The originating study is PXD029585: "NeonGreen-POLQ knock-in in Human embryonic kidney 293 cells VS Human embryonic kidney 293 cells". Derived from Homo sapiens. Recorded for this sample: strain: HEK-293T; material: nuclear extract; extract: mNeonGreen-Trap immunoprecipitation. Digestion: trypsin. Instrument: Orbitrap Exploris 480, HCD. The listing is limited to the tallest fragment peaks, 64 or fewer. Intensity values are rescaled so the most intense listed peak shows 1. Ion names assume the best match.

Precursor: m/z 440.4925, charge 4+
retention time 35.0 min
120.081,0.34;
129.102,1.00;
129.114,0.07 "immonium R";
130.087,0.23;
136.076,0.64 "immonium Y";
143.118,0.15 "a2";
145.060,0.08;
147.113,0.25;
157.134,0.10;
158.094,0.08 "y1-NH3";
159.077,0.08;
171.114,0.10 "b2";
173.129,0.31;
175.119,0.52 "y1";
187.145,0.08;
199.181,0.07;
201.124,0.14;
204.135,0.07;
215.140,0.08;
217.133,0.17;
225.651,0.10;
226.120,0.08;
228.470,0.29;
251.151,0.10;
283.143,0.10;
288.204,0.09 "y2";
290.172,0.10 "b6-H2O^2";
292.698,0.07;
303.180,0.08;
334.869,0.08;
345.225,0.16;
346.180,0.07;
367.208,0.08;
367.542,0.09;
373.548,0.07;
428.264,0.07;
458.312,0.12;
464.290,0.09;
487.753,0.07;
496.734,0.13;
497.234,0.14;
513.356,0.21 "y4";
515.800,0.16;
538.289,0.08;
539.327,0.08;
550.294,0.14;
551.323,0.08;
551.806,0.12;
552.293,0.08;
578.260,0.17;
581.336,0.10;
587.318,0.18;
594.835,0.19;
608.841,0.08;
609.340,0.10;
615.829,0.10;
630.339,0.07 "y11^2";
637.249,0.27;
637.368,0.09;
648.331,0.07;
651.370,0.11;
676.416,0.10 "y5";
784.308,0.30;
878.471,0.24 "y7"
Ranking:
* LGNKSPNGISDYPKIR | 0.90
Chemical formula: C77H127N23O24
Monoisotopic mass: 1757.9424 Da
Precursor mass error: -0.9 ppm
Matched intensity: 24%
Cleavages seen: 7 of 15
Protein match: Sentrin-specific protease 2 (SENP2, Q9HC62)
Position in protein: 119-134
Species: Homo sapiens
Observed mass: 1757.941 Da
Stretches of unproven order: L1-G2, N3-S5, P6-I9, S10-D11, P13-K14